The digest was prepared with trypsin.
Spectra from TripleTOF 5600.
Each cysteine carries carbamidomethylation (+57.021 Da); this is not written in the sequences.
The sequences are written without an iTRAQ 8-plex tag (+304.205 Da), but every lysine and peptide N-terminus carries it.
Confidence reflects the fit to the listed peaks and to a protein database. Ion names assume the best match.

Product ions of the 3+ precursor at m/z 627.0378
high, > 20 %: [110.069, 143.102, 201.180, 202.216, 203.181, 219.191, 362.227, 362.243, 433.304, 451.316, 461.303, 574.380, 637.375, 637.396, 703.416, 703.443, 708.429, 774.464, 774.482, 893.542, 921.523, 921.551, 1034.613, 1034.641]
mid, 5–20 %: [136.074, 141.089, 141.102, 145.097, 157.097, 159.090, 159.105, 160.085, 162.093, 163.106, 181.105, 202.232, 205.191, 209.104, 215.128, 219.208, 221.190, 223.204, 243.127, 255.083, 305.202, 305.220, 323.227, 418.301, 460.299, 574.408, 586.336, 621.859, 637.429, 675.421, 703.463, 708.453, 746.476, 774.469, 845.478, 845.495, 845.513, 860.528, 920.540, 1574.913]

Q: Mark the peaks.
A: 451.316: y1 +K, 637.396: y2 +W, 708.429: y3 +A, 845.495: y4 +H, 362.227: b1 +G, 461.303: b2 +V, 574.380: b3 +I, 703.416: b4 +E, 774.464: b5 +A, 921.523: b6 +F, 1034.613: b7 +L, 586.336: b8²⁺ +H, 621.859: b9²⁺ +A, 433.304: a2, 209.104: internal-HA, 110.069: H immonium, 159.090: W immonium

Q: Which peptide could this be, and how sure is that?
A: GVIEAFLHAWK
Probability: 0.99

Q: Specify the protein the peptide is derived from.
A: Endoplasmic reticulum mannosyl-oligosaccharide 1,2-alpha-mannosidase (Man1b1, A2AJ15), residues 211 to 221.

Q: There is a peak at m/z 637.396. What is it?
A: Ion y2 is the peak at m/z 637.396: the last 2 residues (WK), charge 1+.

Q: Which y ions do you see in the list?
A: y1, y2, y3 and y4.